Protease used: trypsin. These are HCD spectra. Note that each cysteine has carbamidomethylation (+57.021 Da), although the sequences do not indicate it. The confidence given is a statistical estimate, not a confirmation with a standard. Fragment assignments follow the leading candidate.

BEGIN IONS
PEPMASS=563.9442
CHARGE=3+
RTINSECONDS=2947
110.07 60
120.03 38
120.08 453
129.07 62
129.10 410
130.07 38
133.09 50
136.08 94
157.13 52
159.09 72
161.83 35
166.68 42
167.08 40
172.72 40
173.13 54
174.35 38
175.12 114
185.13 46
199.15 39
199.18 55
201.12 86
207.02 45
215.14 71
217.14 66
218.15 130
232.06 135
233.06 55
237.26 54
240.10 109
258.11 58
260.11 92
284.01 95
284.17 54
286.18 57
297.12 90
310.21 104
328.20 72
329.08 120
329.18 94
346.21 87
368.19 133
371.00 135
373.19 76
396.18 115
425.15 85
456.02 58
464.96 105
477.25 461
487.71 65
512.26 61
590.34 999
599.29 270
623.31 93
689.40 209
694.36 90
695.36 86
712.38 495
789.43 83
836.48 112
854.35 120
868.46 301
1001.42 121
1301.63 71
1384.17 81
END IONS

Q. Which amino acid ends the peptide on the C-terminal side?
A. K = lysine.

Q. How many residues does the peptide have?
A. Length: 13 residues.

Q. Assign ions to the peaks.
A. 218.15 = y2+; 346.21 = y3+; 477.25 = y4+; 590.34 = y5+; 689.40 = y6+; 836.48 = y7+; 425.15 = b3+; 854.35 = b6+; 1001.42 = b7+; 129.10 = y1-H2O+; 201.12 = y2-NH3+; 328.20 = y3-H2O+; 329.18 = y3-NH3+; 373.19 = IMQ internal; 120.08 = imm. F; 136.08 = imm. Y; 159.09 = imm. W

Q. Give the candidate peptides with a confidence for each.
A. M[+15.9949]NYKWDFVIMQAK
Certainty: 0.99

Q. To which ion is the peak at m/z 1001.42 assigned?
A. That's b7+ at m/z 1001.42, in other words the first 7 residues (MNYKWDF), charge 1+.

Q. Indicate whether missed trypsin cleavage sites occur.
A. Yes, 1; the enzyme did not cut after K4.

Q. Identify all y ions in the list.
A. y2, y3, y4, y5, y6 and y7.